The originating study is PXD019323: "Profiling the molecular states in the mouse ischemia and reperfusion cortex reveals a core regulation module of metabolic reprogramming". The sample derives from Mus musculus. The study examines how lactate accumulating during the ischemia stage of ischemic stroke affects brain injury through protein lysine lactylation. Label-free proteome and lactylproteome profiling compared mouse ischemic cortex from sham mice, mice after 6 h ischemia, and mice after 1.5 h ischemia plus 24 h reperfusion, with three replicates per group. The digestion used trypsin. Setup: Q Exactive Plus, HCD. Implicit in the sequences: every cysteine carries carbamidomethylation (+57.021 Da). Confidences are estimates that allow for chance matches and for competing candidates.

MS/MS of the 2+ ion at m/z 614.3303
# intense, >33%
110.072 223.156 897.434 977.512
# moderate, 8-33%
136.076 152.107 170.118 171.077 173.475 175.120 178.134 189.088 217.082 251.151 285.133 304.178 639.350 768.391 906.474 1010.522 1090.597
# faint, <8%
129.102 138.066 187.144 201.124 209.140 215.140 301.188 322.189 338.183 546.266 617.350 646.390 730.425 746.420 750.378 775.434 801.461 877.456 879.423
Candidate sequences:
#1 HIAMEK[+86.0368]VASR	fairly high
Mods: hydroxyisobutyrylation on K6 | Molecular formula: C52H90N16O16S | Calculated monoisotopic mass: 1226.6441 Da | Mass error: +1.6 ppm | Matched intensity: 56% | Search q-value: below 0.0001 | Source protein: Immunoglobulin superfamily member 8 (Igsf8, Q8R366) | Residues: 376-385 | Organism: Mus musculus | Order not shown by the fragments: K6-S9
Fragment ions: y1 at 175.12, y5 at 646.39, y6 at 775.43, y7 at 906.47, y8 at 977.51, y9 at 1090.60, b2 at 251.15, b3 at 322.19, b3-H2O at 304.18, b7-H2O at 877.46, a2 at 223.16, imm(H) at 110.07